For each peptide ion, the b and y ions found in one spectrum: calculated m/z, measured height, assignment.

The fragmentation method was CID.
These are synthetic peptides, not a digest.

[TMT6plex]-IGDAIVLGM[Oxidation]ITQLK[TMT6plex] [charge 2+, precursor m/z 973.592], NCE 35
343.254	7	b(1)+
376.276	23	y(1)+
400.276	4	b(2)+
489.360	17	y(2)+
515.303	100	b(3)+
586.340	25	b(4)+
617.418	11	y(3)+
699.424	47	b(5)+
718.466	24	y(4)+
798.492	58	b(6)+
831.550	13	y(5)+
911.576	55	b(7)+
978.586	2	y(6)+
1035.607	32	y(7)+
1115.633	7	b(9)+
1148.691	27	y(8)+
1228.717	10	b(10)+
1247.760	23	y(9)+
1329.765	5	b(11)+
1360.844	7	y(10)+
1431.881	46	y(11)+
1457.823	7	b(12)+
1546.908	2	y(12)+
1570.908	12	b(13)+
1603.929	9	y(13)+

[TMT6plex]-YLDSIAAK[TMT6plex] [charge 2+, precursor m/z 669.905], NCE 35
376.276	17	y(1)+
393.234	22	b(1)+
447.313	19	y(2)+
506.318	14	b(2)+
518.350	31	y(3)+
621.345	100	b(3)+
631.434	9	y(4)+
708.377	16	b(4)+
718.466	85	y(5)+
821.461	17	b(5)+
833.493	24	y(6)+
892.498	17	b(6)+
946.577	23	y(7)+
963.535	11	b(7)+

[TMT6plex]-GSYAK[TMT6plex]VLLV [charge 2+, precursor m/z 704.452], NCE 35
287.192	1	b(1)+
374.224	2	b(2)+
483.295	17	b(5)++
532.829	36	b(6)++
537.287	2	b(3)+
589.371	100	b(7)++
608.324	2	b(4)+
645.913	79	b(8)++
800.581	3	y(5)+
871.618	3	y(6)+
965.582	1	b(5)+
1034.681	3	y(7)+
1064.651	1	b(6)+
1121.713	2	y(8)+

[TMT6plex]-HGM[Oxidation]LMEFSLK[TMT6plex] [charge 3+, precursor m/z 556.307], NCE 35
286.147	1	b(3)++
342.689	8	b(4)++
362.234	6	y(4)++
367.229	3	b(1)+
376.276	100	y(1)+
408.209	30	b(5)++
424.251	4	b(2)+
426.755	5	y(5)++
472.730	78	b(6)++
489.360	56	y(2)+
546.264	65	b(7)++
548.817	2	y(7)++
576.392	86	y(3)+
589.780	75	b(8)++
646.322	13	b(9)++
684.370	2	b(4)+
723.460	27	y(4)+
815.411	7	b(5)+
852.503	14	y(5)+
944.453	7	b(6)+

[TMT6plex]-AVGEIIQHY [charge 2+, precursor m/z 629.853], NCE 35
301.207	12	b(1)+
319.140	31	y(2)+
400.276	3	b(2)+
430.219	12	y(7)++
447.199	3	y(3)+
539.316	66	b(8)++
560.283	5	y(4)+
586.340	15	b(4)+
673.367	5	y(5)+
699.424	33	b(5)+
812.508	40	b(6)+
859.431	2	y(7)+
940.567	100	b(7)+
958.499	2	y(8)+

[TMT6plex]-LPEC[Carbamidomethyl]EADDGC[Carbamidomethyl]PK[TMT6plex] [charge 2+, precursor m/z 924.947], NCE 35
343.254	21	b(1)+
376.276	5	y(1)+
473.328	46	y(2)+
569.350	9	b(3)+
633.359	3	y(3)+
690.381	100	y(4)+
729.380	3	b(4)+
753.824	21	y(11)++
805.408	41	y(5)+
858.423	14	b(5)+
929.460	1	b(6)+
991.472	11	y(7)+
1044.487	34	b(7)+
1120.514	4	y(8)+
1159.514	77	b(8)+
1216.535	3	b(9)+
1280.545	9	y(9)+
1376.566	14	b(10)+
1409.587	1	y(10)+
1506.640	57	y(11)+

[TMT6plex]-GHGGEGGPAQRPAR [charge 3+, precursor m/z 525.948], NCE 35
175.119	6	y(1)+
212.629	3	b(2)++
241.140	2	b(3)++
269.650	4	b(4)++
287.192	4	b(1)+
334.172	5	b(5)++
343.209	13	y(3)+
362.682	9	b(6)++
391.193	16	b(7)++
398.233	5	y(7)++
424.251	7	b(2)+
426.744	2	y(8)++
439.720	5	b(8)++
455.254	100	y(9)++
475.238	5	b(9)++
481.272	4	b(3)+
499.310	2	y(4)+
519.776	17	y(10)++
538.294	4	b(4)+
539.267	3	b(10)++
548.286	2	y(11)++
576.797	12	y(12)++
617.318	16	b(11)++
627.369	2	y(5)+
645.327	10	y(13)++
665.844	3	b(12)++
667.336	38	b(5)+
701.363	36	b(13)++
724.358	5	b(6)+
781.379	11	b(7)+
909.501	1	y(9)+

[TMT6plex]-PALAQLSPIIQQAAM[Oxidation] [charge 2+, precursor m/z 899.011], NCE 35
308.127	5	y(3)+
398.260	7	b(2)+
436.186	9	y(4)+
511.344	12	b(3)+
564.245	26	y(5)+
582.381	16	b(4)+
677.329	23	y(6)+
710.440	19	b(5)+
790.413	2	y(7)+
823.524	98	b(6)+
887.466	44	y(8)+
910.556	100	b(7)+
974.498	58	y(9)+
1087.582	7	y(10)+
1120.693	42	b(9)+
1215.640	14	y(11)+
1233.777	72	b(10)+
1286.677	7	y(12)+
1361.835	28	b(11)+
1399.761	2	y(13)+
1489.894	14	b(12)+
1560.931	14	b(13)+

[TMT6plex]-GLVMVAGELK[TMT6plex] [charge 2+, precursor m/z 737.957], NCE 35
287.192	22	b(1)+
376.276	53	y(1)+
400.276	72	b(2)+
488.789	6	y(7)++
489.360	80	y(2)+
499.344	80	b(3)+
538.323	2	y(8)++
618.402	20	y(3)+
630.385	100	b(4)+
675.424	92	y(4)+
746.461	88	y(5)+
800.490	81	b(6)+
845.529	75	y(6)+
857.512	21	b(7)+
976.570	100	y(7)+
986.554	77	b(8)+
1075.638	64	y(8)+
1099.638	41	b(9)+
1188.722	10	y(9)+

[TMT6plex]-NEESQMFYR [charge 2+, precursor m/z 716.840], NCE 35
338.182	11	y(2)+
344.213	38	b(1)+
473.256	76	b(2)+
485.251	16	y(3)+
602.298	96	b(3)+
616.291	17	y(4)+
689.330	22	b(4)+
744.350	11	y(5)+
817.389	96	b(5)+
831.382	94	y(6)+
948.429	100	b(6)+
960.424	67	y(7)+
1089.467	34	y(8)+
1095.498	85	b(7)+
1258.561	47	b(8)+

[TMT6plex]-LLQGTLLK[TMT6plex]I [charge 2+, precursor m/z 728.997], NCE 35
343.254	27	b(1)+
456.338	23	b(2)+
489.360	19	y(2)+
501.331	1	y(7)++
584.397	25	b(3)+
602.444	14	y(3)+
641.418	12	b(4)+
663.450	100	b(8)++
715.528	11	y(4)+
742.466	9	b(5)+
816.576	7	y(5)+
855.550	18	b(6)+
873.597	32	y(6)+
968.634	16	b(7)+
1001.656	26	y(7)+
1114.740	32	y(8)+